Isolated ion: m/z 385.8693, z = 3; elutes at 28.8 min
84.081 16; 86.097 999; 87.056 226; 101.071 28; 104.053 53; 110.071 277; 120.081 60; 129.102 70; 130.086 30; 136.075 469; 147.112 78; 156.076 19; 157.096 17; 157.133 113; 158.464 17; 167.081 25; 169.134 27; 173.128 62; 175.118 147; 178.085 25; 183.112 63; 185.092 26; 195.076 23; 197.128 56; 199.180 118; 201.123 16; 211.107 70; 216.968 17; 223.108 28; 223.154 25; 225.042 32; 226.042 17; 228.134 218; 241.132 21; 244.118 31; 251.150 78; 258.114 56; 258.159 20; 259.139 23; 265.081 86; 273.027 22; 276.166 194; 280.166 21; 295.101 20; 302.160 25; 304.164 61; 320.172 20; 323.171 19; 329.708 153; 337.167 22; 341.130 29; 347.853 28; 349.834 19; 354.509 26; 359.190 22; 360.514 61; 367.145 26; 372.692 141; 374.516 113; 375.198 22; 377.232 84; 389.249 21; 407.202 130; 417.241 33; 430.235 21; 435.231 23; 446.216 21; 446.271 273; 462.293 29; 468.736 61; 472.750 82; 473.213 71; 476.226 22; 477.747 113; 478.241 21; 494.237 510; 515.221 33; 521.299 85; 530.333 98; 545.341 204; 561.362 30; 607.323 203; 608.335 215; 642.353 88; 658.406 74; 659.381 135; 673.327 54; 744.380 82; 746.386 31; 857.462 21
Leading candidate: NPSLHLSMTR - confident, 99%
Modified residues: none | Explained intensity: 47% | Cleavages seen: 9 of 9 | Protein match: Nucleolar protein 4 (NOP4, P37838) | Position in protein: 454-463 | Taxon: Saccharomyces cerevisiae
Identified fragments: 86.097 (imm(L/I)); 87.056 (a1); 104.053 (imm(M)); 110.071 (imm(H)); 157.096 (internal PS-CO); 167.081 (internal PS-H2O); 173.128 (internal SL-CO); 175.118 (y1); 183.112 (internal SL-H2O); 185.092 (internal PS); 195.076 (b2-NH3); 201.123 (internal SL); 223.154 (internal LH-CO); 251.150 (internal LH); 259.139 (y2-NH3); 276.166 (y2); 304.164 (y5²⁺); 323.171 (b6-NH3²⁺); 347.853 (y9³⁺); 372.692 (y6²⁺); 375.198 (b7²⁺); 407.202 (y3); 435.231 (internal PSLH); 472.750 (y8²⁺); 476.226 (y4-H2O); 494.237 (y4); 607.323 (y5); 744.380 (y6); 857.462 (y7)

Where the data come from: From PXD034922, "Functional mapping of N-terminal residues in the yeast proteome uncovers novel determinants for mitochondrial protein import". Biological source: Saccharomyces cerevisiae. Recorded for this sample: strain: BY4741; material: cells; genotype: NAT3-protein A tagged; treatment: bait Nat3p (NatB); extract: IgG affinity purification of translating ribosomes (sel-TRAP). Proteolytic enzyme: trypsin. The measurements used Q Exactive as the mass spectrometer and HCD for fragmentation.